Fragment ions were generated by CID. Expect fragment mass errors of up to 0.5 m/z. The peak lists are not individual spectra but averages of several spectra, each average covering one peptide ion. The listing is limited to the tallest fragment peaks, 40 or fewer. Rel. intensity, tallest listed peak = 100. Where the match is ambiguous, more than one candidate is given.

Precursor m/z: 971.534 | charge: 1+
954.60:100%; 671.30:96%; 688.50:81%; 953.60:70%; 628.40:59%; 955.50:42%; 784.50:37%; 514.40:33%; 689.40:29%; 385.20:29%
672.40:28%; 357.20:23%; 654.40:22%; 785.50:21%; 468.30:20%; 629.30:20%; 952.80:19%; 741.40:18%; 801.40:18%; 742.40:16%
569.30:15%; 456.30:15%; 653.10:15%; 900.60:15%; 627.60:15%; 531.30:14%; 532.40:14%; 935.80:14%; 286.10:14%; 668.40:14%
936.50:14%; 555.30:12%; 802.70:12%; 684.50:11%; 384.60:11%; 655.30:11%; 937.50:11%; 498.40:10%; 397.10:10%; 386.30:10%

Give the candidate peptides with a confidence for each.
1) AVLPGMVER (99%)

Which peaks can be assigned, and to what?
y(2)-18: 286.10
y(3)-18: 385.20
y(3)-18+i: 386.30
b(6): 569.30
b(7): 668.40
y(6)-17: 671.30
y(6)-17+i: 672.40
y(6): 688.50
y(6)+i: 689.40
y(7)-17: 784.50
y(7)-17+i: 785.50
y(7): 801.40
y(8): 900.60
parent-18: 953.60
parent-17: 954.60